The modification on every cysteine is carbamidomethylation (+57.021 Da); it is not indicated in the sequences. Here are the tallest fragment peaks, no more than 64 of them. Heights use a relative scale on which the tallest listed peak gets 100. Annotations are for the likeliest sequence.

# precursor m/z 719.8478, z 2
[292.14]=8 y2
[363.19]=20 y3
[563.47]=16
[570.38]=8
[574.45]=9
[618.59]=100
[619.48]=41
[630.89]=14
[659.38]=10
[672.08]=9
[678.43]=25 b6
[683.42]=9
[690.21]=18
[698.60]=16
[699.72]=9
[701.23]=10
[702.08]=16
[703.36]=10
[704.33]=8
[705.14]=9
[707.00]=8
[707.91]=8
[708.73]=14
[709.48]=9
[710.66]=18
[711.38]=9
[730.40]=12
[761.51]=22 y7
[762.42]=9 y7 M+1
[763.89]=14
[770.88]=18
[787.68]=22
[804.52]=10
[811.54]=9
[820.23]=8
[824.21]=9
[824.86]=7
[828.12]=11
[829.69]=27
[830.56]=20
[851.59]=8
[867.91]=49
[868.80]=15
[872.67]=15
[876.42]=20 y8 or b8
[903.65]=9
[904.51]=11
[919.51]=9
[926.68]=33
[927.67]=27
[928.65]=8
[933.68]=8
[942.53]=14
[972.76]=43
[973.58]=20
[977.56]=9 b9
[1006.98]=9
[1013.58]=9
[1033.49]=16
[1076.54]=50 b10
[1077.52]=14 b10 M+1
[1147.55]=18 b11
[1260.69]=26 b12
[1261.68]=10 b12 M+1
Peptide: VTFSQDPTTVALC (0.99)
Modified residues: only the fixed ones
Molecular formula: C62H99N15O22S
Calculated mass: 1437.6810 Da
Matched intensity: 21%
Bond coverage: 5 of 12
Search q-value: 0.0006
Protein match: Nectin-2 (NECTIN2, Q92692)
Position in protein: 171-183
Neutral mass: 1437.681 Da
Specificity: one end was not made by the enzyme

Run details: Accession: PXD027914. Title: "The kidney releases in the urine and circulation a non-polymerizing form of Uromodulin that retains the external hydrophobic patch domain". The specimen is from Homo sapiens. Sample details: method: Orbitrap Fusion Lumos, trypsin digest, CID. Peptides were produced with trypsin as the protease. The data were collected using CID fragmentation. Expect fragment mass errors of up to 0.5 m/z.